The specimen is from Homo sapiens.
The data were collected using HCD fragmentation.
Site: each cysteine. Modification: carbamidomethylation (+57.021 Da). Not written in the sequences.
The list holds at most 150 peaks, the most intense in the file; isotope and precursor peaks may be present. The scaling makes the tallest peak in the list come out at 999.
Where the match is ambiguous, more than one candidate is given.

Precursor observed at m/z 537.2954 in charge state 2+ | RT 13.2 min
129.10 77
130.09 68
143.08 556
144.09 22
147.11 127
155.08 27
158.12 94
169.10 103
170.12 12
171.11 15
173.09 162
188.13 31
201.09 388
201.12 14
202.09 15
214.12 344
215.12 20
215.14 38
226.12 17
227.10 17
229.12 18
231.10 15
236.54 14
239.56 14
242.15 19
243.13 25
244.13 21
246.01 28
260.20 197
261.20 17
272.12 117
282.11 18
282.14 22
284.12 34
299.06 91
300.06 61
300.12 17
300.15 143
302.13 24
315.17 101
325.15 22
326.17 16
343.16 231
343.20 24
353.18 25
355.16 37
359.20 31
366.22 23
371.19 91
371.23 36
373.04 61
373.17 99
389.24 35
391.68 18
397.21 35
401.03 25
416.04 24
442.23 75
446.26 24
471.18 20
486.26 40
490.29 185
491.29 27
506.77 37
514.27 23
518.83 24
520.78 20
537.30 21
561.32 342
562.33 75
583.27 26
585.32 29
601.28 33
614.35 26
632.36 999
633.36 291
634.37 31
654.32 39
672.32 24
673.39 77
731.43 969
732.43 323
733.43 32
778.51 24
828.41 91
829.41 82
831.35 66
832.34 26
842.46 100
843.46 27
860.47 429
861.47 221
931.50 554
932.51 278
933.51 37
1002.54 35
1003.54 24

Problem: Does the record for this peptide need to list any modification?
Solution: No, none.

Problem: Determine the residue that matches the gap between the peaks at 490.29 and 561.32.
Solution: The observed gap, 71.03, agrees with the residue mass of alanine (A), 71.04.

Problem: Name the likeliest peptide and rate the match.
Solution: AAAEVAATEIK 0.99

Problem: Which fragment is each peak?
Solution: 632.36 -> y6, 731.43 -> y7, 143.08 -> b2, 931.50 -> y9, 860.47 -> y8, 201.09 -> internal AE, 214.12 -> b3, 561.32 -> y5, 732.43 -> y7 13C, 633.36 -> y6 13C, 932.51 -> y9 13C, 343.16 -> b4, 861.47 -> y8 13C, 260.20 -> y2, 490.29 -> y4, 173.09 -> internal AT, 300.15 -> internal AEV, 147.11 -> y1, 272.12 -> internal AAE, 315.17 -> a4, 842.46 -> y8-H2O, 373.17 -> internal AATE, 371.19 -> internal AAEV, 129.10 -> y1-H2O, 442.23 -> b5, 562.33 -> y5 13C, 130.09 -> y1-NH3, 215.14 -> internal EI-CO, 933.51 -> y9 13C2, 371.23 -> y3-H2O, 1002.54 -> y10, 389.24 -> y3, 284.12 -> internal ATE-H2O, 733.43 -> y7 13C2, 634.37 -> y6 13C2, 491.29 -> y4 13C, 155.08 -> internal AT-H2O, 843.46 -> y8-H2O 13C, 614.35 -> y6-H2O, 243.13 -> internal EI, 343.20 -> internal VAAT, 1003.54 -> y10 13C, 302.13 -> internal ATE, 366.22 -> y7++, 144.09 -> b2 13C, 282.14 -> internal AEV-H2O, 325.15 -> b4-H2O, 244.13 -> internal AAT, 537.30 -> precursor++, 215.12 -> b3 13C, 242.15 -> internal VAA, 229.12 -> internal EV, 261.20 -> y2 13C, 226.12 -> internal AAT-H2O, 202.09 -> internal AE 13C, 231.10 -> internal TE, 171.11 -> internal VA, 201.12 -> internal EV-CO

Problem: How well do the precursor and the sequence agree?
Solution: Computed m/z 537.2955, giving -0.2 ppm error.

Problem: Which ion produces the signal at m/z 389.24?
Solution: The peak at m/z 389.24 is y3: the last 3 residues (EIK), charge 1+.